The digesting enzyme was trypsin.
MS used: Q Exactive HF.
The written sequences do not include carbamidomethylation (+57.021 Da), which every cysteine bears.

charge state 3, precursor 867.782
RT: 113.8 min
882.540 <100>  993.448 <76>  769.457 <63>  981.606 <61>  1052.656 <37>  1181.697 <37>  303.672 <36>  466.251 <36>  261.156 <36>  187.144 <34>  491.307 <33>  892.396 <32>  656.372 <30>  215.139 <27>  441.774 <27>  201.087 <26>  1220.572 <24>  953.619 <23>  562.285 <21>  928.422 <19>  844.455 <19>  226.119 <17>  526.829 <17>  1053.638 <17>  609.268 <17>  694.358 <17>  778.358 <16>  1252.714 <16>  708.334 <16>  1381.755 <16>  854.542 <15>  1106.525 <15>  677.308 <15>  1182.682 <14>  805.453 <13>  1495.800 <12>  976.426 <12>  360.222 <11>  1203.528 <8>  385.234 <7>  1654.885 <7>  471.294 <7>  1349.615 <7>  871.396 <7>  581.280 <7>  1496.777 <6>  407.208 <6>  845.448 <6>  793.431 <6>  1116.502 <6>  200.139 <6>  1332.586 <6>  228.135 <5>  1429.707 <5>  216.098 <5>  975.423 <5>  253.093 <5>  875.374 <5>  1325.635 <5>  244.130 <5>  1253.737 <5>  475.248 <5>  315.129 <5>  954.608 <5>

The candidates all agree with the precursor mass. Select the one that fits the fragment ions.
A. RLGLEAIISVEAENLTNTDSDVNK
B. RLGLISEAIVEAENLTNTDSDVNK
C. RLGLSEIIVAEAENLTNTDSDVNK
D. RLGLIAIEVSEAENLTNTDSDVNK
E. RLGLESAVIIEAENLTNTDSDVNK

Answer: C
Ion matches (b and y): 17 for A, 19 for B, 24 for C, 17 for D and 18 for E.

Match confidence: 99%
Fragment assignments: [(882.54, "b8+"), (993.45, "y9+"), (769.46, "b7+"), (981.61, "b9+"), (1052.66, "b10+"), (1181.70, "b11+"), (261.16, "y2+"), (187.14, "internal LT-CO"), (491.31, "b9++"), (892.40, "y8+"), (656.37, "b6+"), (215.14, "internal LT"), (441.77, "b8++"), (201.09, "internal AE"), (1220.57, "y11+"), (953.62, "a9+"), (562.29, "y5+"), (526.83, "b10++"), (778.36, "y7+"), (1252.71, "b12+"), (1381.76, "b13+"), (854.54, "a8+"), (1106.53, "y10+"), (677.31, "y6+"), (1495.80, "b14+"), (976.43, "y9-NH3+"), (360.22, "y3+"), (1203.53, "y11-NH3+"), (385.23, "b7++"), (1349.62, "y12+"), (200.14, "internal NL-CO"), (1332.59, "y12-NH3+"), (228.14, "internal NL"), (216.10, "internal TN"), (975.42, "y9-H2O+"), (875.37, "y8-NH3+"), (244.13, "y2-NH3+"), (475.25, "y4+"), (315.13, "internal AEN")]